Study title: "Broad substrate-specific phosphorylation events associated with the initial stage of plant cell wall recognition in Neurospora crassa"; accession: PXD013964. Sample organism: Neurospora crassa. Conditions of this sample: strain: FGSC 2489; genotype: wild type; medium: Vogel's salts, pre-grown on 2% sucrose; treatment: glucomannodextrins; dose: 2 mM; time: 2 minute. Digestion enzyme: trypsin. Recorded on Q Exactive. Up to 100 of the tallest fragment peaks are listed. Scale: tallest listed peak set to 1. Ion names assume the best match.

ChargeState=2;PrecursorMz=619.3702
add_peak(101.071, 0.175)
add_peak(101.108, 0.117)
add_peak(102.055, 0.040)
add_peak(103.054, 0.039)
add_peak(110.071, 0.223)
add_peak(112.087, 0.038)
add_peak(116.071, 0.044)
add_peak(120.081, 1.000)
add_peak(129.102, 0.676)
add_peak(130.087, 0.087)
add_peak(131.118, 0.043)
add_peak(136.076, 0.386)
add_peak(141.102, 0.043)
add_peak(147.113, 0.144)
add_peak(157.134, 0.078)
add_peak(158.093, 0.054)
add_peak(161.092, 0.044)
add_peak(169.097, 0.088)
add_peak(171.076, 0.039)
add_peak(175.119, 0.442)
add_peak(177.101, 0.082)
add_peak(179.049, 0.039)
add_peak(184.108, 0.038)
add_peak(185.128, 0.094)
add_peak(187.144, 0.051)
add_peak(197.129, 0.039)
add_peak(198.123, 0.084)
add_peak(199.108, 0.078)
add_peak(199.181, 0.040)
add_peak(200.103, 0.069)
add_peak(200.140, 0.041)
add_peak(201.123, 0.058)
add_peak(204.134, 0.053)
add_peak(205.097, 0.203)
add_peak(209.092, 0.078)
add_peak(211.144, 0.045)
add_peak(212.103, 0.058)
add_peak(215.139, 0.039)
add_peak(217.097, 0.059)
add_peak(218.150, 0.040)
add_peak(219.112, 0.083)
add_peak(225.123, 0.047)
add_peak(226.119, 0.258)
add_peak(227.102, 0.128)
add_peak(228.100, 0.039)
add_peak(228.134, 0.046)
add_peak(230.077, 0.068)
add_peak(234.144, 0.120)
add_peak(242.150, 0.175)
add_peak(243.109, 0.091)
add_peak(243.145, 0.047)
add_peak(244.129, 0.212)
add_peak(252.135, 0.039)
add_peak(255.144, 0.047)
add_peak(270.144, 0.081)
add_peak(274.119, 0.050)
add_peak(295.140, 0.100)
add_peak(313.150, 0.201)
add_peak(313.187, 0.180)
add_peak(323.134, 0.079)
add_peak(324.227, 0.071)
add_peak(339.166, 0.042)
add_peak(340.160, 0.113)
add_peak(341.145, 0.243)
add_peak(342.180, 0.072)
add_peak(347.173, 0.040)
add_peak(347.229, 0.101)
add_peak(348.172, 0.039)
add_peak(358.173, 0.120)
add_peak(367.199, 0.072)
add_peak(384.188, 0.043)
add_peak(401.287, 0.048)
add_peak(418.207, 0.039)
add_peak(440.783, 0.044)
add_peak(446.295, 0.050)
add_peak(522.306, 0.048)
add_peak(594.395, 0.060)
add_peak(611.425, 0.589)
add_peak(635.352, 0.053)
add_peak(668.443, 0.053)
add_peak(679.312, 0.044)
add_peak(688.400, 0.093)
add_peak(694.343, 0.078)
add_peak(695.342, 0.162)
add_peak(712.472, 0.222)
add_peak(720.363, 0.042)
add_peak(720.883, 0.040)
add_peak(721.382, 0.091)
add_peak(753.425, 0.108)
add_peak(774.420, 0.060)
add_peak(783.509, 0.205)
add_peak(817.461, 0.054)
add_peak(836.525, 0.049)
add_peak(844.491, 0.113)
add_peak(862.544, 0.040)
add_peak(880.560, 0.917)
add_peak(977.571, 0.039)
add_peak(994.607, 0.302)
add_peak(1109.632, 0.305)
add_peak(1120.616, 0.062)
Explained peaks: 175.12 is y1 +R, 401.29 is y3 +LI, 611.43 is y5 +PI, 712.47 is y6 +T, 783.51 is y7 +A, 880.56 is y8 +P, 440.78 is y8²⁺, 994.61 is y9 +N, 1109.63 is y10 +D, 244.13 is b2 +KD, 358.17 is b3 +N, 158.09 is y1-NH3, 594.40 is y5-NH3, 862.54 is y8-H2O, 977.57 is y9-NH3, 226.12 is b2-H2O, 227.10 is b2-NH3, 340.16 is b3-H2O, 341.15 is b3-NH3, 101.11 is a1, 252.14 is int(PAT-H2O), 270.14 is int(PAT), 324.23 is int(PIL), 367.20 is int(PATP), 384.19 is int(NPAT), 112.09 is imm R-NH3
Leading candidate: KDNPATPILIR
Probability: 99%
Alternatives: -
Elemental formula: C55H96N16O16
Precursor mass error: +5.5 ppm
Protein: NADH-ubiquinone oxidoreductase 10.5 kDa subunit (nuo-10.5, Q07842)
Location: 41-51
Neutral mass: 1236.726 Da
Order not fixed by the main ion series: P7-I8